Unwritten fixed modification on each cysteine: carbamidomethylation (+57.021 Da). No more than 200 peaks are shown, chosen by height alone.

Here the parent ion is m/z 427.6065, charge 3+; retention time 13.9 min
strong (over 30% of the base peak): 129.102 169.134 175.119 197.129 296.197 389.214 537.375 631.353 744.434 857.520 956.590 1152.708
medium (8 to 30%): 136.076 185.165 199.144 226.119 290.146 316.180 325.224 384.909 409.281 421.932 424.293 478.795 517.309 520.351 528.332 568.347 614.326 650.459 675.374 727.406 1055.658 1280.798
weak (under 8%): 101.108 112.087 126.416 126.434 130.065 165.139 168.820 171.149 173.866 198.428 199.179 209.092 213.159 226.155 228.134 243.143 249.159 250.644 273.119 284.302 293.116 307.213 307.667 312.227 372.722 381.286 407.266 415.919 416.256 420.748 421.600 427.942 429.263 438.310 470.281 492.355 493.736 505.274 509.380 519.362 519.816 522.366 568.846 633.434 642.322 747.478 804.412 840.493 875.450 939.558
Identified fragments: 175.119 = y_1, 290.146 = y_2, 389.214 = y_3, 517.309 = y_4, 631.353 = y_5, 316.180 = y_5^2, 744.434 = y_6, 372.722 = y_6^2, 857.520 = y_7, 429.263 = y_7^2, 956.590 = y_8, 478.795 = y_8^2, 1055.658 = y_9, 528.332 = y_9^2, 1152.708 = y_10, 384.909 = y_10^3, 226.155 = b_2, 325.224 = b_3, 424.293 = b_4, 537.375 = b_5, 650.459 = b_6, 273.119 = y_2-NH3, 250.644 = y_4-NH3^2, 614.326 = y_5-NH3, 307.667 = y_5-NH3^2, 727.406 = y_6-NH3, 840.493 = y_7-NH3, 420.748 = y_7-NH3^2, 939.558 = y_8-NH3, 470.281 = y_8-NH3^2, 519.816 = y_9-NH3^2, 568.347 = y_10-NH3^2, 307.213 = b_3-H2O, 407.266 = b_4-NH3, 519.362 = b_5-H2O, 520.351 = b_5-NH3, 633.434 = b_6-NH3, 747.478 = b_7-NH3, 101.108 = a_1, 509.380 = a_5, 421.600 = precursor-H2O^3, 421.932 = precursor-NH3^3, 1280.798 = precursor, 169.134 = int PV-CO, 171.149 = int VV-CO, 185.165 = int VI-CO, 197.129 = int PV, 199.144 = int VV, 213.159 = int VI, 228.134 = int IN, 296.197 = int PVV, 312.227 = int VVI, 409.281 = int PVVI, 522.366 = int PVVII, 112.087 = R-NH3 immonium, 568.846 = y_10-NH3^2 13C
ID: KPVVIINKVDR
Reliability: firm
Mods: none
Molecular formula: C58H105N17O15
Monoisotopic mass: 1279.7976 Da
Precursor error: +0.1 ppm
Backbone bonds with an ion: 10 of 10
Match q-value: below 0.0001
Protein: Elongation factor 2 (SMACR_00852, A0A8S9A7J5)
Observed mass: 1279.798 Da

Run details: This one is from Sordaria macrospora. The sample: strain: R19027 (wild type); genotype: wild type; genome: PRJNA391581; material: mycelium; time: 7 days; medium: BMM liquid medium; method: trypsin digestion, pH 8. The sample was digested using trypsin.